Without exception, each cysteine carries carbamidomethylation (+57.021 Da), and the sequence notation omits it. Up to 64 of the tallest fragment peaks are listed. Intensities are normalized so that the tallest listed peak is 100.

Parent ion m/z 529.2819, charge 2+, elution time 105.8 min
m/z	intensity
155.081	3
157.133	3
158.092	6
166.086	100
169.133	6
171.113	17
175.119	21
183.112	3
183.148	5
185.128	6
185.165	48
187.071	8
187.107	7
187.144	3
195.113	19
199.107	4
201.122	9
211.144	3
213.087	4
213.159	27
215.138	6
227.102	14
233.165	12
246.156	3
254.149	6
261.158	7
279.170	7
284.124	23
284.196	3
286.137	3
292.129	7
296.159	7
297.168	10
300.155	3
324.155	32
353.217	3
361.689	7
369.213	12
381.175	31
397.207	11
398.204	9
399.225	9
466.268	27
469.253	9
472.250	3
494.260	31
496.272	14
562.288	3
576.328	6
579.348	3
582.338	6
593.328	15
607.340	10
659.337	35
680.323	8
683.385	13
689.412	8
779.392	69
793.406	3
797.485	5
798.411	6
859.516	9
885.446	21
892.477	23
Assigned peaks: 166.086: y1 +F, 279.170: y2 +L, 562.288: y5 +PEG, 659.337: y6 +P, 213.159: b2 +IV, 284.196: b3 +A, 399.225: b4 +D, 496.272: b5 +P, 593.328: b6 +P, 779.392: b8 +EG, 892.477: b9 +L, 261.158: y2-H2O, 185.165: a2, 187.071: internal AD, 195.113: internal PP, 199.107: internal PE-CO, 213.087: internal DP, 227.102: internal PE, 284.124: internal ADP, 286.137: internal VAD, 300.155: internal EGL, 324.155: internal PPE, 381.175: internal ADPP, 397.207: internal PEGL, 494.260: internal PPEGL
Assignment: IVADPPEGLF (99%)
Modifications: none | Formula: C50H76N10O15 | Theoretical neutral mass: 1056.5492 Da | Precursor error: +0.1 ppm | Share of listed intensity explained: 63% | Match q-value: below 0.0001 | Protein match: Ribosome maturation factor RimM (rimM, Q5LNF0) | Position in protein: 158-167 | Neutral mass: 1056.549 Da
Further peaks fit a co-eluting peptide: GLSDTLFFR, charge 2, m/z 528.28; its peaks: 171.113: b2, 175.119: y1, 469.253: y3, 582.338: y4, 683.385: y5, 798.411: y6, 885.446: y7

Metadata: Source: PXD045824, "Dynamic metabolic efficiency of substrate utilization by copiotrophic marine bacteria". The study's record names Alteromonas macleodii and Ruegeria pomeroyi DSS-3. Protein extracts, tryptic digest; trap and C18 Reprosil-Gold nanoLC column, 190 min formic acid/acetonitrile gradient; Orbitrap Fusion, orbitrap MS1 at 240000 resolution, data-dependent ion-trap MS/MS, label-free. Digestion protease: trypsin. Recorded on Orbitrap Fusion.